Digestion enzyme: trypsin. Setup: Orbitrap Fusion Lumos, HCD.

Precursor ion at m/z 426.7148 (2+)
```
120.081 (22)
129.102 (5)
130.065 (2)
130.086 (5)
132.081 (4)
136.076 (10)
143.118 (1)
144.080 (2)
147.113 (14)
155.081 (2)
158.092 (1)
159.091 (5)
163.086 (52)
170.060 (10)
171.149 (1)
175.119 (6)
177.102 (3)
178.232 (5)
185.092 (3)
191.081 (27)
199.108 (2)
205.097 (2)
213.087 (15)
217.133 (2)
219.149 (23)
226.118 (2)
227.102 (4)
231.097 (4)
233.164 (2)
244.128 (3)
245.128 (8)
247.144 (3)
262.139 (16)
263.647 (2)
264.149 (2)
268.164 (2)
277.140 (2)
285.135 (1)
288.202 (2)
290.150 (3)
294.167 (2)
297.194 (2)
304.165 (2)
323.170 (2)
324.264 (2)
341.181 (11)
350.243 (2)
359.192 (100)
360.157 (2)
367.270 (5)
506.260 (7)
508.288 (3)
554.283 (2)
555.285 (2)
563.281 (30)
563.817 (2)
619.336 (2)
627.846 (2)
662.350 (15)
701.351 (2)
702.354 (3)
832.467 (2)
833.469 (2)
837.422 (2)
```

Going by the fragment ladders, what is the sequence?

The precursor is at m/z 426.7148, its charge is 2+, and its neutral mass is 851.415 Da.

For the y series, read from the C-terminus and start from water plus a proton (19.018):
y1 147.113: +128.095 = K
y2 262.139: +115.026 = D
y3 359.192: +97.053 = P
y4 506.260: +147.068 = F
y5 563.281: +57.021 = G
y6 662.350: +99.069 = V
Step from the last y ion to MH+: 190.07 = F with the terminal +43.01

b series, N-terminal residue first, counted from a proton (1.007):
b1 191.081: +190.074 = F with the terminal +43.01
b2 290.150: +99.069 = V

The peptide that matches is (+43.01)-FVGFPDK, with a calculated mass of 851.418 Da.

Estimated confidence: probable, 90%
Labelled peaks: 120.081 -> imm. F, 129.102 -> y1-H2O, 130.086 -> y1-NH3, 147.113 -> y1, 163.086 -> a1, 177.102 -> int(GF-CO), 185.092 -> int(PD-CO), 191.081 -> b1, 205.097 -> int(GF), 213.087 -> int(PD), 217.133 -> int(FP-CO), 244.128 -> y2-H2O, 245.128 -> int(FP), 262.139 -> y2, 290.150 -> b2, 304.165 -> int(VGF), 341.181 -> y3-H2O, 359.192 -> y3, 360.157 -> int(FPD), 506.260 -> y4, 563.281 -> y5, 662.350 -> y6